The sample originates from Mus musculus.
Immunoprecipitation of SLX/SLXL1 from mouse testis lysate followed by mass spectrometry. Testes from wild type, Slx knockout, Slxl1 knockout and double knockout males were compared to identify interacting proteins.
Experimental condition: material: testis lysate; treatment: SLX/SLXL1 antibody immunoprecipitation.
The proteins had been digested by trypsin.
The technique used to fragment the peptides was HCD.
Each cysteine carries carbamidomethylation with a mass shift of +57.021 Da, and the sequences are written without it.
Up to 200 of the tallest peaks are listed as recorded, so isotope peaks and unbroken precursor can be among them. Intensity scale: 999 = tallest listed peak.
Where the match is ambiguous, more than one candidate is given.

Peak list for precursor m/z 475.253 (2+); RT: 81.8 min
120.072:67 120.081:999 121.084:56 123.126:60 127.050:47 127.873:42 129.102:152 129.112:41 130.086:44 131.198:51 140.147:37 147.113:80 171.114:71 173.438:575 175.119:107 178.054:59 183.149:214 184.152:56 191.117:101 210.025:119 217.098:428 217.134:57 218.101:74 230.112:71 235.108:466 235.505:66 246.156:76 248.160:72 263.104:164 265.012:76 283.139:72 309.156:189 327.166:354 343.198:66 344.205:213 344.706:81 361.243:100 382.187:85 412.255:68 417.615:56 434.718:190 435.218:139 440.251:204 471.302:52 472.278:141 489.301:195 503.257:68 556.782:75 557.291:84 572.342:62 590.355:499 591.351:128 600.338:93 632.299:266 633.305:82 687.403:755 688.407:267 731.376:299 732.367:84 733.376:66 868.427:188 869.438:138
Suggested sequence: FDPTQLTK
Match probability: 99%
Elemental formula: C43H68N10O14
Calculated mass: 948.4916 Da
Share of listed intensity explained: 53%
Backbone bonds with an ion: 6 of 7
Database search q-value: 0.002
Protein match: SANT and BTB domain regulator of class switch recombination (Sanbr, Q68FF0)
Order taken from the database: F1-D2
Assigned peaks:
120.081: immonium F
687.403: y6
590.355: y5
235.108: a2
327.166: PTQ internal
688.407: y6 13C
344.205: y6 2+
440.251: PTQL internal
489.301: y4
309.156: PTQ-H2O internal
263.104: b2
129.102: y1-H2O
472.278: y4-NH3
361.243: y3
344.706: y6 2+ 13C
147.113: y1
248.160: y2
230.112: TQ internal
343.198: TQL internal
572.342: y5-H2O
121.084: immonium F 13C
130.086: y1-NH3